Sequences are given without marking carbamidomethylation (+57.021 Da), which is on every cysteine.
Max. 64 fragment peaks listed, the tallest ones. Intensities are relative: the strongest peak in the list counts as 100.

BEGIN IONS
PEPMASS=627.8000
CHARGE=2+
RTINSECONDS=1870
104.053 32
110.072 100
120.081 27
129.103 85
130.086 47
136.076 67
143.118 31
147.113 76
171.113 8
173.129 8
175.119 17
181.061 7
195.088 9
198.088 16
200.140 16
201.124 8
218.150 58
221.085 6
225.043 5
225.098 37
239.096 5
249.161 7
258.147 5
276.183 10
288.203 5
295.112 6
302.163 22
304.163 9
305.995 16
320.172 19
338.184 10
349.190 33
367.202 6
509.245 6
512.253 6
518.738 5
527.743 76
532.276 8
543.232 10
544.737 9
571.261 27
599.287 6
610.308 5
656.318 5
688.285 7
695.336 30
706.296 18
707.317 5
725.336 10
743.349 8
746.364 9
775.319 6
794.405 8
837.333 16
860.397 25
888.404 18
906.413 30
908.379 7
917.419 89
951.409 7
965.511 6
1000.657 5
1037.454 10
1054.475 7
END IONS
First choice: LSHGNFSYMAK
Assignment confidence: 99%
Runners-up: -
Mods: none
Formula: C56H83N15O16S
Calculated monoisotopic mass: 1253.5863 Da
Intensity explained: 75%
Cleavages seen: 10 of 10
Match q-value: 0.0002
Source protein: PTS system, glucose-like IIBC component (CD630_30890, Q184S5)
Location: 384-394
Observed mass: 1253.585 Da
Ion assignments:
imm. H	110.072
y8	917.419
y1-H2O	129.103
y1	147.113
y9++	527.743
imm. Y	136.076
y2	218.150
y1-NH3	130.086
int(SH)	225.098
y3	349.190
imm. M	104.053
b8	906.413
imm. F	120.081
y10++	571.261
y7	860.397
b3-H2O	320.172
b8-H2O	888.404
y2-H2O	200.140
b3	338.184
b7-H2O	725.336
b9	1037.454
y6	746.364
int(HG)	195.088
b7	743.349
a2	173.129
b2	201.124
y9	1054.475
y5	599.287
int(YM)	295.112
y4	512.253
b5	509.245
b6	656.318
y9-H2O++	518.738

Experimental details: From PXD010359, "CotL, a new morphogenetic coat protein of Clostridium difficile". Sample organism: Clostridioides difficile 630. Recorded for this sample: strain: 630; material: spores; extract: total spore proteins, urea 8 M. Digestion was done with trypsin. Spectra from Q Exactive HF, fragmentation method HCD.